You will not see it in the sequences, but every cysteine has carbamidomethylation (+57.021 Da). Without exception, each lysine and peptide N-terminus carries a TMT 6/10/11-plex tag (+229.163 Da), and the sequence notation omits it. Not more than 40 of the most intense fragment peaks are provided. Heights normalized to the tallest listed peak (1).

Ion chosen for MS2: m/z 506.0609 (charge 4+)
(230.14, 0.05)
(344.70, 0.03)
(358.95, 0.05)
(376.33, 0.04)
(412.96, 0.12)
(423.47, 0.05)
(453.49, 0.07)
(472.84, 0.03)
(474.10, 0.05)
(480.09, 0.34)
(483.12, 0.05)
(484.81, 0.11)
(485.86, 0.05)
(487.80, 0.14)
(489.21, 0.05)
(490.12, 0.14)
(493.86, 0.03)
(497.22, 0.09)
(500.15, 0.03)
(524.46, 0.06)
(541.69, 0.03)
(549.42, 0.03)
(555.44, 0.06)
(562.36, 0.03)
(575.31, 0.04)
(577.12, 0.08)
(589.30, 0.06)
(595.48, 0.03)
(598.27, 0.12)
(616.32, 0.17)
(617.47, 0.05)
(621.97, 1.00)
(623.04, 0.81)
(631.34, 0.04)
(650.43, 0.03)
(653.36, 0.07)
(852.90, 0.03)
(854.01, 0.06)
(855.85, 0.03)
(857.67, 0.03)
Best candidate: KEEEQKWK - high
Chemical formula: C81[13C]16H157N17[15N]4O24
Share of listed intensity explained: 8%
Cleavages seen: 4 of 7
Protein: DNA topoisomerase 1 (TOP1, P11387)
Position in protein: 197-204
Measured neutral mass: 2020.214 Da
Stretches of unproven order: K1-E2, Q5-K6
Fragment annotation:
y1 +K	376.33
y2 +W	562.36
y4^2 +QK	524.46
y6^2 +EE	653.36
b4^2	487.80

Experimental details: Organism: Homo sapiens. Sample details: run type: fraction series; material: hiPSC-derived pancreatic endocrine cells and adult pancreatic islets (mixed in TMT pool); extract: basic pH reversed-phase peptide fraction. Peptides were produced with trypsin as the protease. Precursors were fragmented using CID; instrument: Orbitrap Fusion. Expect fragment mass errors of up to 0.5 m/z.